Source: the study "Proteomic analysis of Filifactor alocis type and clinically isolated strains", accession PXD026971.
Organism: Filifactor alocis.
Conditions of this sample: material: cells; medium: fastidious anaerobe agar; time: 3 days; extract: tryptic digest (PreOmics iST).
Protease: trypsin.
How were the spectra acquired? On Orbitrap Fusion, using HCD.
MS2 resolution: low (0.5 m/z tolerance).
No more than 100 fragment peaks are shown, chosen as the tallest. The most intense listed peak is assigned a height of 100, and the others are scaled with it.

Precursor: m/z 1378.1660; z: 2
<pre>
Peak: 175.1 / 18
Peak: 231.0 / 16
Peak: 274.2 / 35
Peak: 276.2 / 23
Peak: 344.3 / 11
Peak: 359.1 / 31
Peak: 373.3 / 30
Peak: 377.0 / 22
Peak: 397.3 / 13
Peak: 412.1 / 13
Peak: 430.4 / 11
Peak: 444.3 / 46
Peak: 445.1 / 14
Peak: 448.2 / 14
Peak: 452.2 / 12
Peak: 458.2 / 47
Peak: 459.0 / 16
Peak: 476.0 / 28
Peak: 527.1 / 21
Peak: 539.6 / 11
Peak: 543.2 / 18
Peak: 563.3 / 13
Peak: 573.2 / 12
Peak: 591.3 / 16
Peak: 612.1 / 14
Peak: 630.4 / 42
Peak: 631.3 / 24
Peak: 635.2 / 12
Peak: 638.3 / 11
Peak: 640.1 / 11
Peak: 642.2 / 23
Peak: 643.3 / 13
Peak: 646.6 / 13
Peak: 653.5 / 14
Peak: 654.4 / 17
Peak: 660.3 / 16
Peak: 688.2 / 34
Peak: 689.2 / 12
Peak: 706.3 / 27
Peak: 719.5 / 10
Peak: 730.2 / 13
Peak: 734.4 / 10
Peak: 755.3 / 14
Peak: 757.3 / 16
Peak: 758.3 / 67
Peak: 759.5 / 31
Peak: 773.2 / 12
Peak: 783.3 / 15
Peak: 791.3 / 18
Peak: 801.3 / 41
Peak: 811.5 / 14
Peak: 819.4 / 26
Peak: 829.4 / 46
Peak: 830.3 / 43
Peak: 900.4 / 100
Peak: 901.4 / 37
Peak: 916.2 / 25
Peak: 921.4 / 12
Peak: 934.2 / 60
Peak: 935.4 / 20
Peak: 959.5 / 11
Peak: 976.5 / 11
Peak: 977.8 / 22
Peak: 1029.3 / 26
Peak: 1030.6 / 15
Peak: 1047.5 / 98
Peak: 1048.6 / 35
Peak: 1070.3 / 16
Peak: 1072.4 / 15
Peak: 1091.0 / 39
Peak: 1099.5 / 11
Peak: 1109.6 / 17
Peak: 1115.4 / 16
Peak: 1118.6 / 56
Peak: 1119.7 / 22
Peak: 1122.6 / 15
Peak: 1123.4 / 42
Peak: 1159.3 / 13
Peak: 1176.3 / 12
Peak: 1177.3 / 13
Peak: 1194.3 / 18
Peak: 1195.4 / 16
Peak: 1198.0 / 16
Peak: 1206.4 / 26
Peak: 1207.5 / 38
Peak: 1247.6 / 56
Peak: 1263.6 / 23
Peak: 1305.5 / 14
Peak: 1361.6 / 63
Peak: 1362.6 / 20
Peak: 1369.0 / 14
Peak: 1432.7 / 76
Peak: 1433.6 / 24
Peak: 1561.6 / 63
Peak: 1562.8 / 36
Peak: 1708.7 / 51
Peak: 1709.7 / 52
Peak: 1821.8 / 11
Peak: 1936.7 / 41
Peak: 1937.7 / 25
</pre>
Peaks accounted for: 175.1 [y1], 274.2 [y2], 276.2 [b3], 359.1 [b4-H2O], 373.3 [y3], 377.0 [b4], 444.3 [y4], 445.1 [y4+i], 448.2 [a5], 458.2 [b5-H2O], 476.0 [b5], 543.2 [y5], 573.2 [b6-H2O], 591.3 [b6], 630.4 [y6], 688.2 [b7-H2O], 689.2 [b7-H2O+i], 706.3 [b7], 758.3 [y7], 759.5 [y7+i], 791.3 [a8], 801.3 [b8-H2O], 819.4 [b8], 829.4 [y8], 900.4 [y9], 901.4 [y9+i], 916.2 [b9-H2O], 934.2 [b9], 935.4 [b9+i], 1029.3 [b10-H2O], 1030.6 [y10-NH3], 1047.5 [y10 or b10], 1118.6 [y11], 1119.7 [y11+i], 1176.3 [b11-H2O], 1194.3 [b11], 1195.4 [b11+i], 1247.6 [y12], 1305.5 [b12-H2O], 1361.6 [y13], 1362.6 [y13+i], 1369.0 [p-H2O(2+)], 1432.7 [y14], 1433.6 [y14+i], 1561.6 [y15], 1562.8 [y15+i], 1708.7 [y16], 1709.7 [y16+i], 1821.8 [y17], 1936.7 [y18], 1937.7 [y18+i]
Possible sequences:
- AGM[+15.9949]TVDDIDLFEANEAFAAQSVAVVR - 99%
Modifications: oxidation on M3
Elemental formula: C119H187N31O42S
Theoretical neutral mass: 2754.3171 Da
Precursor error: +0.1 ppm
Backbone bonds with an ion: 22 of 25
From protein: Acetyl-CoA acetyltransferase (HMPREF0389_00745, D6GPX2)
Protein positions: 303-328
Species: Filifactor alocis
Precursor neutral mass: 2754.317 Da
Order not fixed by the main ion series: A1-M3, A16-F17